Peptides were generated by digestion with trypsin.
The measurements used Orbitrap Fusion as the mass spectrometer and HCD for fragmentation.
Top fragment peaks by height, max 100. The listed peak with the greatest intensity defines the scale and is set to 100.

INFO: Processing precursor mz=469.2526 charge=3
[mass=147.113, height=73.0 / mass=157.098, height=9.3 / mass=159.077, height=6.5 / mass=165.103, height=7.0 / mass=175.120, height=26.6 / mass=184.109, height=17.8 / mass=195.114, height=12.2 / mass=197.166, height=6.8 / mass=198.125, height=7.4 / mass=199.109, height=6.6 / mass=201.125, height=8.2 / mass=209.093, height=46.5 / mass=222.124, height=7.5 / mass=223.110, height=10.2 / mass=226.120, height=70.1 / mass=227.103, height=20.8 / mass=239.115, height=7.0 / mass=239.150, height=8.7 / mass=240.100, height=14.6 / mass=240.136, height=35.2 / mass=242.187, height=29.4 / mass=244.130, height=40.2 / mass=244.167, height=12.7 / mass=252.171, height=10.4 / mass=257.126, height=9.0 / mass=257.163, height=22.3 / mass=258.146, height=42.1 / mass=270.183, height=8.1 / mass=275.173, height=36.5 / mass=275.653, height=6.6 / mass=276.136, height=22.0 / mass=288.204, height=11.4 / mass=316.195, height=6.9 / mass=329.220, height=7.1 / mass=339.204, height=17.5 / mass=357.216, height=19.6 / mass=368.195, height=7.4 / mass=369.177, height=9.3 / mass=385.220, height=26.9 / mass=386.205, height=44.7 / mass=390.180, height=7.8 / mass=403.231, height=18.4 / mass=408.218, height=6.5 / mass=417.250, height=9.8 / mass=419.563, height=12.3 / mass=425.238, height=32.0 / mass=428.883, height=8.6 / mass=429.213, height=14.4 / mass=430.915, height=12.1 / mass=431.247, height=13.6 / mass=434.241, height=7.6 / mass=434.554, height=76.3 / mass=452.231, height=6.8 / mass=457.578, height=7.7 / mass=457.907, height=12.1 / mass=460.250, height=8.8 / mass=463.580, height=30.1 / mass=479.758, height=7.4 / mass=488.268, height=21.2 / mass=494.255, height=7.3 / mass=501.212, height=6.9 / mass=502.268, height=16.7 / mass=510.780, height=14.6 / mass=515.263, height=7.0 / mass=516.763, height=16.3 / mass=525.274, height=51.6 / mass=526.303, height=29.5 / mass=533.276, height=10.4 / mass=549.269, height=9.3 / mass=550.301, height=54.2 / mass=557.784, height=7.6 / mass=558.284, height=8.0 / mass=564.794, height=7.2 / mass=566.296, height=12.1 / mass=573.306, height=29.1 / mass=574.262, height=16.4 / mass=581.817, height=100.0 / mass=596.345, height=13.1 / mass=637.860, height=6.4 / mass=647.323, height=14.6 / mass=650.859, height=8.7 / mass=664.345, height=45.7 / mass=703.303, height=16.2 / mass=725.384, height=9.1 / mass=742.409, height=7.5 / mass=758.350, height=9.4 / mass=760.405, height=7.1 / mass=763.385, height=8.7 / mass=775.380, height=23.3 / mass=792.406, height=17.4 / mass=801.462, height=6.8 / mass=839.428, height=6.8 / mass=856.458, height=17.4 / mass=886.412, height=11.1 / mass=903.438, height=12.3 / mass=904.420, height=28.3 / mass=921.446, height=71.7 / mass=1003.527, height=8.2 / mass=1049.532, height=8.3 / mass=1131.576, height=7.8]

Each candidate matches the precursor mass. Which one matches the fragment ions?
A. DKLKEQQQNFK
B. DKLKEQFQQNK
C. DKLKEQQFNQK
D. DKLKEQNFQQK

Answer: D (DKLKEQNFQQK).

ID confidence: 99%
Identified fragments: 581.817 y9++, 147.113 y1+, 921.446 y7+, 226.120 b2-H2O+, 550.301 y4+, 525.274 y8++, 664.345 y5+, 386.205 y3-NH3+, 258.146 y2-NH3+, 244.130 b2+, 275.173 y2+, 463.580 parent-NH3+++, 242.187 internal KL, 573.306 y9-NH3++, 904.420 y7-NH3+, 385.220 y3-H2O+, 775.380 y6-NH3+, 257.163 y2-H2O+, 276.136 internal FQ, 227.103 b2-NH3+, 357.216 b3+, 403.231 y3+, 339.204 b3-H2O+, 792.406 y6+, 856.458 b7+, 502.268 b8++, 516.763 y8-NH3++, 647.323 y5-NH3+, 431.247 y10+++ isotope, 596.345 b5-H2O+, 903.438 y7-H2O+, 430.915 y10+++, 566.296 b9++, 533.276 y4-NH3+, 725.384 b6-NH3+, 257.126 internal QQ, 1049.532 y8+, 1003.527 b8+, 558.284 b9-NH3++ isotope, 1131.576 b9+, 390.180 internal QNF, 557.784 b9-NH3++, 742.409 b6+, 329.220 a3+, 839.428 b7-NH3+, 275.653 y4++